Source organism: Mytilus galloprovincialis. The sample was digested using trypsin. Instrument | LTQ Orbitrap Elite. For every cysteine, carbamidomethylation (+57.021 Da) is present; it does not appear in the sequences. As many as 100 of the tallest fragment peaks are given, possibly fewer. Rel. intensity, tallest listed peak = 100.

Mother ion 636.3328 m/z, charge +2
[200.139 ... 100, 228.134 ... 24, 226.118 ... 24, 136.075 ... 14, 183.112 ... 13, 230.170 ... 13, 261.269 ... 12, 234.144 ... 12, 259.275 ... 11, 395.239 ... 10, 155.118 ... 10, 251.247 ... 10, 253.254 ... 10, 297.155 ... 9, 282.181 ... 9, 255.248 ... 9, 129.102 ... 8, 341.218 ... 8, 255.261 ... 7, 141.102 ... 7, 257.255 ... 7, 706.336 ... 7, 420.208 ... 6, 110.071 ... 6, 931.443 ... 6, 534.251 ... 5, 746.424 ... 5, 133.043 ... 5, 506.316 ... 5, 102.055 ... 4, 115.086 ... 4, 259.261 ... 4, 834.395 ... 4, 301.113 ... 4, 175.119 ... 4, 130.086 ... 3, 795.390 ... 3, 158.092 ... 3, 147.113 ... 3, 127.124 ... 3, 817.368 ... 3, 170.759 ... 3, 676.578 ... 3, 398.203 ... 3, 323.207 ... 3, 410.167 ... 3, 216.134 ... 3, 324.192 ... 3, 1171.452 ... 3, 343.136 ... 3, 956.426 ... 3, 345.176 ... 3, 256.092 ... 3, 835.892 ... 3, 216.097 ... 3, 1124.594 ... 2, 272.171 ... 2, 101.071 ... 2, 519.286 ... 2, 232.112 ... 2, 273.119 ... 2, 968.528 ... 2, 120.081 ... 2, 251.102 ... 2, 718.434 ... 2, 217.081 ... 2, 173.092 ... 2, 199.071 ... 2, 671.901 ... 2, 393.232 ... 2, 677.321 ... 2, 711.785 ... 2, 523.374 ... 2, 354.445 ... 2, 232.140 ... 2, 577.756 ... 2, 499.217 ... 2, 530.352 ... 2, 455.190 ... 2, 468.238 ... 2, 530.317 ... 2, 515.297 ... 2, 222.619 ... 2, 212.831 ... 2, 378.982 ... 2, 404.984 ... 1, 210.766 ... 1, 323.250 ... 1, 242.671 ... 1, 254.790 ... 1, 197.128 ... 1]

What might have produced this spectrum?
- NLIPQATNGESK (0.99)

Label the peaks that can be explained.
m/z 147.11: y1 +K
m/z 234.14: y2 +S
m/z 420.21: y4 +GE
m/z 534.25: y5 +N
m/z 706.34: y7 +AT
m/z 834.40: y8 +Q
m/z 931.44: y9 +P
m/z 228.13: b2 +NL
m/z 341.22: b3 +I
m/z 129.10: y1-H2O
m/z 130.09: y1-NH3
m/z 216.13: y2-H2O
m/z 345.18: y3-H2O
m/z 817.37: y8-NH3
m/z 323.21: b3-H2O
m/z 324.19: b3-NH3
m/z 200.14: a2
m/z 273.12: internal-TNG
m/z 297.16: internal-PQA
m/z 301.11: internal-NGE
m/z 398.20: internal-PQAT
m/z 101.07: immonium Q
m/z 102.06: immonium E

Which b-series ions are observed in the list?
b2 and b3.

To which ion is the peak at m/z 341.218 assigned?
At m/z 341.218 the ion is b3, which denotes the first 3 residues (NLI), charge 1+.

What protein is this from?
14-3-3 protein epsilon (MGAL_10B038779, A0A8B6GKK5), residues 261 to 272.